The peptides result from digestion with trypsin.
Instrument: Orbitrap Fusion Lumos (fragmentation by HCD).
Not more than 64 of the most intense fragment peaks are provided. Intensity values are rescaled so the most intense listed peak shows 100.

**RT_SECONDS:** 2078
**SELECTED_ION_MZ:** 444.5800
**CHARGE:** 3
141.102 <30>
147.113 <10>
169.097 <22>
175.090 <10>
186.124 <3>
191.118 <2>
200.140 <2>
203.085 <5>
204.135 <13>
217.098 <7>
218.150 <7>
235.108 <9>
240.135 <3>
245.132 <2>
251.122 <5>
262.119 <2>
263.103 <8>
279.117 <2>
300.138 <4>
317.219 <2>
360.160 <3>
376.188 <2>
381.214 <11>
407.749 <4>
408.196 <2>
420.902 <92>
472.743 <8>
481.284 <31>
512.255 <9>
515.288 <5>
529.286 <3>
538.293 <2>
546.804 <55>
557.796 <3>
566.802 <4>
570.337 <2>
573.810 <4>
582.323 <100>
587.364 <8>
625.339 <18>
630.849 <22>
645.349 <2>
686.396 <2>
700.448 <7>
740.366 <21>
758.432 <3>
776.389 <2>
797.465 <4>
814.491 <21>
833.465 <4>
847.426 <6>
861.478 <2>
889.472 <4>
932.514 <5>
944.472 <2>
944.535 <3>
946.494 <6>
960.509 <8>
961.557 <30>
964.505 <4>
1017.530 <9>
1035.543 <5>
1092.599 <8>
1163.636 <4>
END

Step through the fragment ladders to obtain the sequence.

The neutral mass is 1330.718 Da for the 3+ precursor at m/z 444.5800.

y ladder (C-terminus first), start = water + proton (19.018):
y1 147.113: +128.095 = K
y2 204.135: +57.022 = G
y3 317.219: +113.084 = L/I
y5 587.364: +270.145 = a gap that fits N + R (order open)
y6 700.448: +113.084 = L/I
y7 814.491: +114.043 = N
y8 961.557: +147.066 = F
y9 1092.599: +131.042 = M
y10 1163.636: +71.037 = A
The last y ion falls 168.09 short of MH+, which corresponds to a gap that fits A + P (order open)

b ladder (N-terminus first), start = proton (1.007):
b2 169.097: +168.090 = a gap that fits A + P (order open)
b3 240.135: +71.038 = A

Together the steps give [168.090 Da]AMFNL[270.145 Da]LGK, with each open stretch written as its mass. Each L may be isoleucine.

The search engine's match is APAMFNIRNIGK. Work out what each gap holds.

168.090: AP, 168.090 by calculation
270.145: RN, 270.144 by calculation
The peptide's calculated mass is 1330.718 Da.

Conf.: 99%
Annotation:
m/z 141.102: a2
m/z 147.113: y1
m/z 169.097: b2
m/z 175.090: internal AM-CO
m/z 186.124: y2-H2O
m/z 203.085: internal AM
m/z 204.135: y2
m/z 240.135: b3
m/z 251.122: internal MF-CO
m/z 262.119: internal FN
m/z 279.117: internal MF
m/z 300.138: internal PAM
m/z 317.219: y3
m/z 407.749: y7++
m/z 420.902: y11+++
m/z 481.284: y8++
m/z 538.293: y9-NH3++
m/z 546.804: y9++
m/z 570.337: y5-NH3
m/z 573.810: y10-NH3++
m/z 582.323: y10++
m/z 587.364: y5
m/z 630.849: y11++
m/z 700.448: y6
m/z 797.465: y7-NH3
m/z 814.491: y7
m/z 944.535: y8-NH3
m/z 961.557: y8
m/z 1092.599: y9
m/z 1163.636: y10